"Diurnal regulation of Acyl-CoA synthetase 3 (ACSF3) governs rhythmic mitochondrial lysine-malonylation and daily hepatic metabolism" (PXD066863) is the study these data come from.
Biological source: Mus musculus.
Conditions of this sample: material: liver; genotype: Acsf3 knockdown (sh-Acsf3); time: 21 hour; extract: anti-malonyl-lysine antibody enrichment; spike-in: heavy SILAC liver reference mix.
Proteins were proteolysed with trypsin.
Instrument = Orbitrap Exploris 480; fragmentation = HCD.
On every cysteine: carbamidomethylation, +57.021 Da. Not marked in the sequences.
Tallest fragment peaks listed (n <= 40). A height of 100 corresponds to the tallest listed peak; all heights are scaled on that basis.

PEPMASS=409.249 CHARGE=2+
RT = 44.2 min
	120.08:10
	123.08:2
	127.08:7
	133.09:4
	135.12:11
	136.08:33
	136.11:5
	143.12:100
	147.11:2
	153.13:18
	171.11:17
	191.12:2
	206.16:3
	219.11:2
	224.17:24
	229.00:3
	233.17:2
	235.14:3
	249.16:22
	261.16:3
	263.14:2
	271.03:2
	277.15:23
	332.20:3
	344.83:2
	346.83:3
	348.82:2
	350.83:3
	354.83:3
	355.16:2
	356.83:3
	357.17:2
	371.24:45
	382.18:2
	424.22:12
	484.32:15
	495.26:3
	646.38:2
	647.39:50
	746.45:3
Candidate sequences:
* AVYIFAK[Label:13C(6)] 99%
Monoisotopic mass: 816.4841 Da
Matched intensity: 90%
Bond coverage: 6 of 6
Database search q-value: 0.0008
Observed mass: 816.483 Da
Fragment ions: F immonium at 120.08, y1-H2O at 135.12, Y immonium at 136.08, y1-NH3 at 136.11, a2 at 143.12, y1 at 153.13, b2 at 171.11, int. FA-CO at 191.12, y2-H2O at 206.16, int. FA at 219.11, y2 at 224.17, int. IF-CO at 233.17, int. VY-CO at 235.14, int. YI-CO at 249.16, int. IF at 261.16, int. VY at 263.14, int. YI at 277.15, int. IFA at 332.20, y3 at 371.24, int. YIF at 424.22, y4 at 484.32, int. YIFA at 495.26, y5 at 647.39, y6 at 746.45